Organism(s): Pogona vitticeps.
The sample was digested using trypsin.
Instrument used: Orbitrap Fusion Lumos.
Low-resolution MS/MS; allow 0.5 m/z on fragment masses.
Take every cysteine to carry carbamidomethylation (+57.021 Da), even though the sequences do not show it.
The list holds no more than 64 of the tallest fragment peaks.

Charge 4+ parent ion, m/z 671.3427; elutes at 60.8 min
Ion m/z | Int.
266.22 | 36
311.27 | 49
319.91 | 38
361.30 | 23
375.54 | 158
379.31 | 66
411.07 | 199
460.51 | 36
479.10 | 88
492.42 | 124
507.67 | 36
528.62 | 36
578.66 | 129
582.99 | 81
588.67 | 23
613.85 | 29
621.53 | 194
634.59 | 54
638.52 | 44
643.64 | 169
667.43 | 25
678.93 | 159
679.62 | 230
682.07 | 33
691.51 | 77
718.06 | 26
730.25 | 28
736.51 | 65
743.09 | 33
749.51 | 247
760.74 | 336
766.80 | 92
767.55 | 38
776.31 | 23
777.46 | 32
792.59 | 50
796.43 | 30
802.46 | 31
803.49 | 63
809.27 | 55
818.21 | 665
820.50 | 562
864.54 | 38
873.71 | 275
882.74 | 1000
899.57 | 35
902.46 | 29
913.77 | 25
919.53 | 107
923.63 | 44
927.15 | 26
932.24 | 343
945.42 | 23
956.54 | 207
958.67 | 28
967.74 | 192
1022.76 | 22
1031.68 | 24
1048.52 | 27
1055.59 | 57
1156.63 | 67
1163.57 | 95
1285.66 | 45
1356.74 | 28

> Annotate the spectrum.
y5	578.66
y6 +L	691.51
y8 +HQ	956.54
y8(2+)	479.10
y9 +V	1055.59
y10 +T	1156.63
y11 +E	1285.66
y11(2+)	643.64
y12 +A	1356.74
y12(2+)	678.93
y13(2+) +Y	760.74
y14(2+) +D	818.21
y15(2+) +E	882.74
y16(2+) +V	932.24
y17(2+) +A	967.74
b2 +HQ	266.22
b3 +I	379.31
b4 +L	492.42
b5 +E	621.53
b5(2+)	311.27
b6 +Q	749.51
b6(2+)	375.54
b7 +A	820.50
b7(2+)	411.07
b8 +V	919.53
b8(2+)	460.51
b9 +E	1048.52
b10 +D	1163.57
y15-H2O(2+)	873.71
b3-H2O	361.30
b7-NH3	803.49
b8-NH3	902.46

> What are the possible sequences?
HQILEQAVEDYAETVHQLSKTSR (99%)

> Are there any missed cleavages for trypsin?
The number of missed sites is 1: after K20.

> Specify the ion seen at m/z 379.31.
The ion at m/z 379.31 is b3, corresponding to the first 3 residues (HQI), charge 1+.